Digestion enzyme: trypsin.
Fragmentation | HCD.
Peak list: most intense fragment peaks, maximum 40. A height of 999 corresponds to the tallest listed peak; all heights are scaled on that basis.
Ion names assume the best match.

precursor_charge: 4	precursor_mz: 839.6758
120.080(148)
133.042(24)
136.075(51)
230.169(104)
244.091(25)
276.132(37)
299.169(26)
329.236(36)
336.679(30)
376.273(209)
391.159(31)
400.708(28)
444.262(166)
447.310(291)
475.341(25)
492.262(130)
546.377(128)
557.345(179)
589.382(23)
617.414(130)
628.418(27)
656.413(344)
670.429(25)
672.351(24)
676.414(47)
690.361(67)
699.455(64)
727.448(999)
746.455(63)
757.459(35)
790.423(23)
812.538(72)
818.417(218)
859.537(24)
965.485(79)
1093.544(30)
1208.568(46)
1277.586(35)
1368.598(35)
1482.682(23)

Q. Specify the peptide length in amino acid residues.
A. The peptide has 26 residues.

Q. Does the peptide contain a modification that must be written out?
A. Yes, modified as follows: a TMT 6/10/11-plex tag on the N-terminus, carbamidomethylation on C9 and a TMT 6/10/11-plex tag on K26.

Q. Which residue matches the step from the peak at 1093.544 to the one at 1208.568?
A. They sit 115.024 apart, and that matches aspartate (D) (residue mass 115.027).

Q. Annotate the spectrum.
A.
447.31	y2+
818.42	b5+
376.27	y1+
120.08	F immonium
617.41	y4+
492.26	b2+
546.38	y3+
230.17	whole tag
965.49	b6+
690.36	b4+
746.46	y5+
1208.57	b8+
1368.60	b9+
391.16	internal-FQD
1093.54	b7+
299.17	internal-IQG
672.35	b4-H2O+
133.04	C(cam) immonium
859.54	y6+
790.42	a5+

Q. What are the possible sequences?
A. [TMT6plex]-FDPTQFQDC[Carbamidomethyl]IIQGLTETGTDLEAVAK[TMT6plex], confident